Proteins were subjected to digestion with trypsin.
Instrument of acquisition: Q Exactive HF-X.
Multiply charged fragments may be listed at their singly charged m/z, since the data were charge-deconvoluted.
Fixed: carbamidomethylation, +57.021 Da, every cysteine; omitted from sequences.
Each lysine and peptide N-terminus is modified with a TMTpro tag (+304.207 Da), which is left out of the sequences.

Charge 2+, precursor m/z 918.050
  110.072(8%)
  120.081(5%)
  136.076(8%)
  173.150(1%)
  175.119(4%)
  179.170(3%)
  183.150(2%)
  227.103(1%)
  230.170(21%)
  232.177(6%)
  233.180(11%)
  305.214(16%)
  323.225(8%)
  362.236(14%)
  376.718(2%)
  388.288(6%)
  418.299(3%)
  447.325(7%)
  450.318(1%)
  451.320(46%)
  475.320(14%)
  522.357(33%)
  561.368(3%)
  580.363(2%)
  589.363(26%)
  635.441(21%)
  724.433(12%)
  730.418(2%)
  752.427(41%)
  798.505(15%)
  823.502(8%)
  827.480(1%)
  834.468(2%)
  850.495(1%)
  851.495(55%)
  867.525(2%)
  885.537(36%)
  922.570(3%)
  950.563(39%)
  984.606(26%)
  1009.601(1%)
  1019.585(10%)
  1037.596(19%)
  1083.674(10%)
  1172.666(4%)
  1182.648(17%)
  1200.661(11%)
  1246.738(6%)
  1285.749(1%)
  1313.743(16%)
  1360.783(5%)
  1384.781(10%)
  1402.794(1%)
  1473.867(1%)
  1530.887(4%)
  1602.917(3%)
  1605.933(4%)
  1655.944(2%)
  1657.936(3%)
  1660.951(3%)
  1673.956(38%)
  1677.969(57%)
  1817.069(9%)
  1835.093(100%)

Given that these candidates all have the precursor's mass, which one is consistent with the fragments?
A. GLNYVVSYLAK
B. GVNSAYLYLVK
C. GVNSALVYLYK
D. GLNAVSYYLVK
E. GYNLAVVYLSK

GLNYVVSYLAK (A).

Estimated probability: 99%
Assignments: 136.076 imm. Y | 305.214 intact tag | 362.236 b1 | 447.325 a2 | 451.320 y1 | 475.320 b2 | 522.357 y2 | 561.368 a3 | 589.363 b3 | 635.441 y3 | 724.433 a4 | 752.427 b4 | 798.505 y4 | 823.502 a5 | 834.468 b5-NH3 | 851.495 b5 | 867.525 y5-H2O | 885.537 y5 | 922.570 a6 | 950.563 b6 | 984.606 y6 | 1009.601 a7 | 1019.585 b7-H2O | 1037.596 b7 | 1083.674 y7 | 1172.666 a8 | 1182.648 b8-H2O | 1200.661 b8 | 1246.738 y8 | 1285.749 a9 | 1313.743 b9 | 1360.783 y9 | 1384.781 b10 | 1473.867 y10 | 1835.093 precursor